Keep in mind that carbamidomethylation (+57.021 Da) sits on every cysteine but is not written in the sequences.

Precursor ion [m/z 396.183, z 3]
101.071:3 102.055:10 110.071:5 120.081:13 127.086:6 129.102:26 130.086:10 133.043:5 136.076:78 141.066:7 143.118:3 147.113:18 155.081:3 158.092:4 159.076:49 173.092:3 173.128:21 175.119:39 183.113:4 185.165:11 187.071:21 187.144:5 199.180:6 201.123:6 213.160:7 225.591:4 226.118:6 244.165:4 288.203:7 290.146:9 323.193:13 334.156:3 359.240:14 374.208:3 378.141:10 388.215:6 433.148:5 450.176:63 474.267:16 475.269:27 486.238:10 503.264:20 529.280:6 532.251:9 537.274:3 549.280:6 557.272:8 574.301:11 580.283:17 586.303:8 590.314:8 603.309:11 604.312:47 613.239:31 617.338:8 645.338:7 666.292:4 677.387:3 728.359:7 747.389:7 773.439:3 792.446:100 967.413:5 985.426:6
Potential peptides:
- KLM(ox)NAYCDR (99%)
Explained intensity: 35% | Bond coverage: 5 of 8 | Neutral mass: 1185.527 Da
Annotation: Y immonium 136.076; y3 450.176; y1 175.119; y4 613.239; a4 475.269; b4 503.264; b5 574.301; b4-NH3 486.238; y2 290.146; b5-NH3 557.272; C(cam) immonium 133.043; y3-NH3 433.148; y3 2+ 225.591; y1-NH3 158.092

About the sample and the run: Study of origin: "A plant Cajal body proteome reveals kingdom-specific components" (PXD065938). Sample origin: Nicotiana benthamiana. The sample: material: leaf nuclear fractions and isolated Cajal bodies; extract: fluorescence-activated sorted nuclei and particles, crosslink reversed; method: label-free, Orbitrap Exploris 480, top20 HCD; pooled peak list. enzyme=trypsin. The peak lists were processed by MaxQuant, which moves fragments of known charge to their 1+ m/z.